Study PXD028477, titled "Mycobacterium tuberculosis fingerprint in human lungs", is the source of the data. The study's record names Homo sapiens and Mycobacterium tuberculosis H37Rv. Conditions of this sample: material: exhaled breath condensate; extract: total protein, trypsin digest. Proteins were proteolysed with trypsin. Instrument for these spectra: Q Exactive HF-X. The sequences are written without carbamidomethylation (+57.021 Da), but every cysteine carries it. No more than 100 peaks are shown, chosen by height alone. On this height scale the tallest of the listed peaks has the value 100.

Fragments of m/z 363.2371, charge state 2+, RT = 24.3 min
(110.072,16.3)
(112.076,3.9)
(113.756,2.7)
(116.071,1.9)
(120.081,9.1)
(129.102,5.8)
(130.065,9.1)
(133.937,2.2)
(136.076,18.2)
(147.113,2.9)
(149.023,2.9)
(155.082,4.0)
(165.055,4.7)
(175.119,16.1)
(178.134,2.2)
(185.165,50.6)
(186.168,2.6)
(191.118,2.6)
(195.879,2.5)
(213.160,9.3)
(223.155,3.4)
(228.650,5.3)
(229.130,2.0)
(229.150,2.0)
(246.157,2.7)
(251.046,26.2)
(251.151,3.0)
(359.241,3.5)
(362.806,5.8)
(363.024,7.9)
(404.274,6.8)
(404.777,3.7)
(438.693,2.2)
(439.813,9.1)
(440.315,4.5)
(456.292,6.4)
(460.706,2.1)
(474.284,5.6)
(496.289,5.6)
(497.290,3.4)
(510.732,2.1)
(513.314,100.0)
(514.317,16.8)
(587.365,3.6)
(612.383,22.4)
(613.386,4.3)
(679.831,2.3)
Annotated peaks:
  155.082 int GP
  175.119 y1
  185.165 a2
  186.168 a2 isotope
  213.160 b2
  228.650 y4++
  229.130 y2-NH3
  229.150 y4++ isotope
  246.157 y2
  359.241 y3
  456.292 y4
  496.289 y5-NH3
  497.290 y5-NH3 isotope
  513.314 y5
  514.317 y5 isotope
  612.383 y6
  613.386 y6 isotope
Top candidate: IVGPLAR - likely, 75%; else IVGPIAR - long shot, 25%
Precursor neutral mass: 724.460 Da